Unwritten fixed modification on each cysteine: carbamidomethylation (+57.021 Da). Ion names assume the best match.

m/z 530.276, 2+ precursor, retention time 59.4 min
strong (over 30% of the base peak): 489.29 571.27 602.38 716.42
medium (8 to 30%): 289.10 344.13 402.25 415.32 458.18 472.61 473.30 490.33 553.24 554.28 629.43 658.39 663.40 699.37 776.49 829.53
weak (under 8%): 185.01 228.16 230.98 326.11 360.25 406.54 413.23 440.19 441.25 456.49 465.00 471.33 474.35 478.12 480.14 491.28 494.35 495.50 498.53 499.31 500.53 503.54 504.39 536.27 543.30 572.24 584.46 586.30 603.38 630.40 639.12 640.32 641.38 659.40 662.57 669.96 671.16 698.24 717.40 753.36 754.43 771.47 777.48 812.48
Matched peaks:
  289.10 y2 +NR
  402.25 y3 +L
  489.29 y4 +S
  602.38 y5 +L
  716.42 y6 +N
  829.53 y7 +L
  415.32 y7 2+
  230.98 b2 +DD
  344.13 b3 +L
  458.18 b4 +N
  571.27 b5 +L
  658.39 b6 +S
  771.47 b7 +L
  471.33 y4-H2O
  584.46 y5-H2O
  699.37 y6-NH3
  812.48 y7-NH3
  326.11 b3-H2O
  440.19 b4-H2O
  441.25 b4-NH3
  553.24 b5-H2O
  554.28 b5-NH3
  640.32 b6-H2O
  641.38 b6-NH3
  753.36 b7-H2O
  543.30 a5
  490.33 y4 13C
  572.24 b5 13C
  603.38 y5 13C
  717.40 y6 13C
Top hit: DDLNLSLNR, probability 99%
PTMs: none
Matched intensity: 74%
Backbone bonds with an ion: 6 of 8
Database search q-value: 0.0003
Source protein: Chromosome partition protein Smc (p115, Q5ZZM9)
Taxon: Mesomycoplasma hyopneumoniae
Neutral mass: 1058.537 Da
Order not fixed by the main ion series: N8-R9

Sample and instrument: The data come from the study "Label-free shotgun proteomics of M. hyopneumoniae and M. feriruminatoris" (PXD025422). The study covers Mesomycoplasma hyopneumoniae 232 and Mycoplasma feriruminatoris. Sample conditions: strain: 232; material: cells; medium: Hayflick medium without glucose with 0.5% sodium pyruvate; time: 48 h growth. The proteins were cleaved with trypsin. The spectra come from LTQ Orbitrap Velos, and fragmentation was by CID. Fragments were measured at unit resolution, so match them within 0.5 m/z.